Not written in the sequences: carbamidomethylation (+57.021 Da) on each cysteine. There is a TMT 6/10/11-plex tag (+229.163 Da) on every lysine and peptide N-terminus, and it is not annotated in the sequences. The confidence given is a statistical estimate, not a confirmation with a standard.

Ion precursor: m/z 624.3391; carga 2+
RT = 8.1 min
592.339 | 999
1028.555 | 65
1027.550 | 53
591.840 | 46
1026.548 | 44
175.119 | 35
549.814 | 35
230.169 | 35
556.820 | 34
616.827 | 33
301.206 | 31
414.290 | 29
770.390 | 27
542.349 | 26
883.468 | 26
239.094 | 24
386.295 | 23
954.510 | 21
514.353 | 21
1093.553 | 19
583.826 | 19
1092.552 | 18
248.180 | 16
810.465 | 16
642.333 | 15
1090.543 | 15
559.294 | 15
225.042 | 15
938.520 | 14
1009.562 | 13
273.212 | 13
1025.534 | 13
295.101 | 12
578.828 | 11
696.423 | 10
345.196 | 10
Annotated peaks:
m/z 175.119: y1
m/z 230.169: cleaved tag
m/z 273.212: a1
m/z 301.206: b1
m/z 386.295: a2
m/z 414.290: b2
m/z 514.353: a3
m/z 542.349: b3
m/z 559.294: y5
m/z 592.339: p-CH4SO^2
m/z 642.333: y6-CH4SO
m/z 696.423: b5-CH4SO
m/z 770.390: y7-CH4SO
m/z 810.465: b6-CH4SO
m/z 883.468: y8-CH4SO
m/z 938.520: b7-CH4SO
m/z 1009.562: b8-CH4SO
Peptide call: AIQM[+15.9949]ANQAR
Confidence: high
Elemental formula: C48[13C]4H91N16[15N]O16S | Theoretical neutral mass: 1246.6655 Da | Precursor error: -1.5 ppm | Bond coverage: 5 of 8 | Protein match: Coatomer subunit delta (CTHT_0026330, G0S6I4) | Protein positions: 345-353 | Protein's organism: Chaetomium thermophilum | Measured neutral mass: 1246.664 Da | Stretches of unproven order: A5-A8

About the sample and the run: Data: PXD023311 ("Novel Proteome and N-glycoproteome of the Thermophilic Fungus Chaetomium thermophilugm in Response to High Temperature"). The material is from Thermochaetoides thermophila. The sample: strain: CGMCC 3.17990; material: mycelium; medium: CCM medium; time: 3 days growth; temperature: 30, 50 and 55 °C mixed in one TMT set; fraction: 2. Proteolytic enzyme: trypsin. Fragmentation by HCD; spectra measured on Q Exactive Plus.